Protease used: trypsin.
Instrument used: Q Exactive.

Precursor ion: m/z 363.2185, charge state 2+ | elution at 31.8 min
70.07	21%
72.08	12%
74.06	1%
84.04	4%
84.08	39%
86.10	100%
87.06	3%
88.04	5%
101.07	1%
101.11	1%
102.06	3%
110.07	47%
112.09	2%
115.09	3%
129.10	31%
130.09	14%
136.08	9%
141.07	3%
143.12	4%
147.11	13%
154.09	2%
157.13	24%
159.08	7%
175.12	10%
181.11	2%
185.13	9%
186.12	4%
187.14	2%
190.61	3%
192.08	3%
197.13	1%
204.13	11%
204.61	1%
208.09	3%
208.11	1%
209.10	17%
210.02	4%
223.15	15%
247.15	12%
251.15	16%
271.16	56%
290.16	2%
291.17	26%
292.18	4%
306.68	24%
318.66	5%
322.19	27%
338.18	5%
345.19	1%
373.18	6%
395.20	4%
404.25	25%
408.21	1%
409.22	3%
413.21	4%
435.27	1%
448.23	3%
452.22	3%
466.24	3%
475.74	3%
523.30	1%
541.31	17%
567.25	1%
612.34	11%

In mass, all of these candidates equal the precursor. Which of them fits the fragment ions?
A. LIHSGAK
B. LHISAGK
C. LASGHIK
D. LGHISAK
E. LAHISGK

E fits best.

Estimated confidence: 0.99
Labelled peaks: y1+ at 147.11; y2+ at 204.13; y3+ at 291.17; y4+ at 404.25; y5+ at 541.31; y5++ at 271.16; y6+ at 612.34; y6++ at 306.68; b2+ at 185.13; b3+ at 322.19; b4+ at 435.27; b6++ at 290.16; y1-H2O+ at 129.10; y1-NH3+ at 130.09; y2-H2O+ at 186.12; y5-H2O+ at 523.30; a2+ at 157.13; internal AH-CO at 181.11; internal AH at 209.10; internal HI-CO at 223.15; internal HI at 251.15; internal HIS at 338.18; internal HISG at 395.20; internal AHIS at 409.22; imm(K-NH3) at 84.08; imm(L/I) at 86.10; imm(K) at 101.11; imm(H) at 110.07